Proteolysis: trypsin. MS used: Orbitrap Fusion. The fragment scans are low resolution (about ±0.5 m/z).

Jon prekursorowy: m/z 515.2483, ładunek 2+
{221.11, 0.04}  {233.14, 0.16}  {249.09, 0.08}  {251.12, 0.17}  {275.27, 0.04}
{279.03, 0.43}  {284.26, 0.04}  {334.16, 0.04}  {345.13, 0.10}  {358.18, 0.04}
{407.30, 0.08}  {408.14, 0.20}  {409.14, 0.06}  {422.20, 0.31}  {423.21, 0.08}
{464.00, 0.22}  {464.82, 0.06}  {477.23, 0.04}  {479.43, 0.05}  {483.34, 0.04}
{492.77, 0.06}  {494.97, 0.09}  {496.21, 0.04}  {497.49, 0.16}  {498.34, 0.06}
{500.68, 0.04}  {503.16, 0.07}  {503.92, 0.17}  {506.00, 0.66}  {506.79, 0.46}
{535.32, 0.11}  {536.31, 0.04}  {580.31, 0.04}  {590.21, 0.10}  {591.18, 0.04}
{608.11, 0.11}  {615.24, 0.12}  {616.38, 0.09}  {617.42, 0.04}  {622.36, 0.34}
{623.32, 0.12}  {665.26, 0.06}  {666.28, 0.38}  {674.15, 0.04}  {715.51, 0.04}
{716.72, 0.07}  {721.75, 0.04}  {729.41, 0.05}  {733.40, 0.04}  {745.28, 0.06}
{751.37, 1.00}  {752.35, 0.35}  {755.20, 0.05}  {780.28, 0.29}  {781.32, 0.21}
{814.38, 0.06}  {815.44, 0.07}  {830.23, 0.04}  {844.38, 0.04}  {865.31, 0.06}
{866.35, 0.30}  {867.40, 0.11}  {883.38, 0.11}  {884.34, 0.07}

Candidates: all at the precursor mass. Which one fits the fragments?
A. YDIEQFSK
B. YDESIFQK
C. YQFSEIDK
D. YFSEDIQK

Option B. For the b and y ions, the match counts are 4 for A, 12 for B, 4 for C and 5 for D.

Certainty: very high, 99%
Interpreted peaks: 251.12 [a2+], 275.27 [y2+], 279.03 [b2+], 408.14 [b3+], 409.14 [b3+ isotope], 422.20 [y3+], 423.21 [y3+ isotope], 477.23 [b4-H2O+], 506.00 [parent-H2O++], 535.32 [y4+], 536.31 [y4+ isotope], 590.21 [b5-H2O+], 591.18 [b5-H2O+ isotope], 608.11 [b5+], 622.36 [y5+], 623.32 [y5+ isotope], 733.40 [y6-H2O+], 751.37 [y6+], 752.35 [y6+ isotope], 865.31 [b7-H2O+], 866.35 [y7+], 867.40 [y7+ isotope], 883.38 [b7+], 884.34 [b7+ isotope]